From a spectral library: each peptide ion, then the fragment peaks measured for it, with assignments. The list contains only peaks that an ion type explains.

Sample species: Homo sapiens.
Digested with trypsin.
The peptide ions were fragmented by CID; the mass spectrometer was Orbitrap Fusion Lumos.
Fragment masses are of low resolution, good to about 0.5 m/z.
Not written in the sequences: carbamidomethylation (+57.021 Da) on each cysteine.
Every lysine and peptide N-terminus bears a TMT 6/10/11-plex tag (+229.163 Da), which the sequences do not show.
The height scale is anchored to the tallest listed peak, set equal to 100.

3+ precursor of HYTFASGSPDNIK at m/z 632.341
[
376.31[64] y1
377.34[16] y1 13C
408.49[100] y5(2+)
425.49[14] b5(2+)
451.95[11] y6(2+)
460.00[13] b6-18(2+)
469.08[9] b6(2+)
471.57[10] y7-18(2+) or y2-18
488.58[17] b7-18(2+)
489.42[16] y2
497.53[12] b7(2+)
523.66[6] y8(2+)
532.11[62] b8-18(2+)
541.09[76] b8(2+)
603.46[13] y3
623.87[12] y10-18(2+)
626.71[7] precursor-18(3+)
704.30[22] b11(2+)
718.45[9] y4
760.86[79] b12(2+)
815.59[47] y5
849.57[11] b5
936.54[7] b6
1080.63[19] b8
]
Match probability: 99%

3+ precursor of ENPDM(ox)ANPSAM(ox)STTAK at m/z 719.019
[
376.29[57] y1
447.36[57] y2
473.27[9] b2
509.28[15] b7(2+)
548.45[55] y3
560.85[21] y9-18(2+)
569.92[62] y9(2+)
592.48[10] b9-18(2+)
627.88[31] b10-18(2+)
649.48[19] y4
685.54[8] b4
710.24[10] b11(2+)
736.48[19] y5
753.97[10] b12(2+)
795.45[40] b13-18(2+)
832.47[8] b5
845.99[57] b14-18(2+)
854.99[11] b14(2+)
881.52[100] b15-18(2+)
883.49[18] y6
903.49[16] b6
954.55[8] y7
1017.53[91] b7
1018.53[9] b7 13C
1138.73[11] y9
1201.63[8] b9
1272.66[12] b10
]
Match probability: 98%

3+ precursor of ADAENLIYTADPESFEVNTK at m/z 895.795
[
376.27[19] y1
477.33[19] y2
560.57[25] b8(2+)
573.46[25] y3-18
591.44[68] y3
592.41[18] y3 13C
611.03[25] b9(2+)
637.64[66] b10-18(2+)
640.70[92] y9(2+)
690.48[36] y4
698.18[17] y10(2+)
730.40[18] b5
784.10[17] y12(2+)
819.50[32] y5
820.59[21] y5 13C
843.51[36] b6
844.52[17] b6 13C
925.27[33] b15-18(2+)
956.59[100] b7
957.59[54] b7 13C
966.63[17] y6
998.87[16] b16(2+)
1048.44[49] b17(2+)
1119.64[39] b8
1279.74[45] y9
1280.74[40] y9 13C
1291.74[34] b10
1292.73[30] b10 13C
1406.79[70] b11
]
Match probability: 99%

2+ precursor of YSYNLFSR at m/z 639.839
[
245.12[7] y2-17
365.23[12] a1
392.22[12] y3-17
393.26[17] b1
409.20[6] y3
462.35[5] b2-18
480.36[14] b2
504.47[5] y4-18
522.35[5] y4
630.98[100] precursor-18(2+)
757.45[45] b4
758.33[4] b4 13C
799.48[11] y6
842.54[9] a5
870.54[64] b5
871.46[4] b5 13C
886.50[50] y7
887.36[5] y7 13C
989.67[4] a6
1017.69[46] b6
1086.55[5] b7-18
1104.58[29] b7
]
Match probability: 99%